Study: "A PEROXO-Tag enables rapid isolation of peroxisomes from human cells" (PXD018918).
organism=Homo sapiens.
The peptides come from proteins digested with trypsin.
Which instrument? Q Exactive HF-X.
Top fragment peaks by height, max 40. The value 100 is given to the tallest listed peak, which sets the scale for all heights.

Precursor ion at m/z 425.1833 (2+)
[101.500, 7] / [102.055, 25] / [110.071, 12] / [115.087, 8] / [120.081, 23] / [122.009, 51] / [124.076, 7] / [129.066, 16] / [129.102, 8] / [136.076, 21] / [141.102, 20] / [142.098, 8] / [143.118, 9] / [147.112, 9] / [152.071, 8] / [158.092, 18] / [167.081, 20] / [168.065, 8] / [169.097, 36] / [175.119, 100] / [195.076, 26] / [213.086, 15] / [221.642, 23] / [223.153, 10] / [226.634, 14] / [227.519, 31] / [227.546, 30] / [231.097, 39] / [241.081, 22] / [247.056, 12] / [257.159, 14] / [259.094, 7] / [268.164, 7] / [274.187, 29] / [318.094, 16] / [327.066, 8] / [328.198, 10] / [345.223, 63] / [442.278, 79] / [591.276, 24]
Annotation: 175.119 (y1 +R), 274.187 (y2 +V), 345.223 (y3 +A), 442.278 (y4 +P), 221.642 (y4^2), 591.276 (y5 +C[Methylthio]), 259.094 (b2 +EE), 158.092 (y1-17), 257.159 (y2-17), 328.198 (y3-17), 241.081 (b2-18), 102.055 (a1), 231.097 (a2), 141.102 (internal PA-28), 169.097 (internal PA), 247.056 (internal C[Methylthio]P), 268.164 (internal PAV), 318.094 (internal C[Methylthio]PA)
Sequence: EEC[Methylthio]PAVR
Certainty: 99%
Molecular formula: C33H56N10O12S2; Precursor mass error: -0.0 ppm; Share of listed intensity explained: 61%; Bonds covered: 5 of 6; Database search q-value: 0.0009; Source protein: Protein disulfide-isomerase (P4HB, P07237); Species: Homo sapiens; Order not shown by the fragments: none